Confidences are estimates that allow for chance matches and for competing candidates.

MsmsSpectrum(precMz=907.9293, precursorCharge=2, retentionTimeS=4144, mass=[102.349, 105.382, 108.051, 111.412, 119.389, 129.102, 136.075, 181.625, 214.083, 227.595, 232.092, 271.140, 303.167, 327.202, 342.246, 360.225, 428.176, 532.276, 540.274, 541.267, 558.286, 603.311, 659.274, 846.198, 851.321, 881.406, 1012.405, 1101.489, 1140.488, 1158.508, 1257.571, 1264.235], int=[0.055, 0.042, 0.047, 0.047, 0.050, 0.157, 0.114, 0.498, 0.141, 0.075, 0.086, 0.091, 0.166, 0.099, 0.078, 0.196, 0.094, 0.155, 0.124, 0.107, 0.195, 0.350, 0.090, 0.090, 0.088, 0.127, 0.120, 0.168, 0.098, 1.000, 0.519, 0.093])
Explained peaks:
360.23 y3 +NVK
532.28 y5 +GD
603.31 y6 +A
881.41 y8 +YD
1101.49 y10 +GY
1158.51 y11 +G
1257.57 y12 +V
232.09 b3 +SSG
558.29 b6 +VNL
129.10 y1-H2O
1140.49 y11-H2O
214.08 b3-H2O
428.18 b5-NH3
540.27 b6-H2O
541.27 b6-NH3
271.14 int. GVN
327.20 int. VNL
136.08 immonium Y
Candidates: {"SSGVNLVGGYYDAGDNVK": 0.90}
PTMs: none | Molecular formula: C78H119N21O29 | Share of listed intensity explained: 71% | Backbone bonds with an ion: 8 of 17 | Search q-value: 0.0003

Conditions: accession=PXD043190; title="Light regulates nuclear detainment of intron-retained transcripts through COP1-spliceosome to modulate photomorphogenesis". Sampled organism(s): Arabidopsis thaliana. The peptides come from proteins digested with trypsin. Recorded with HCD fragmentation (instrument: Orbitrap Fusion).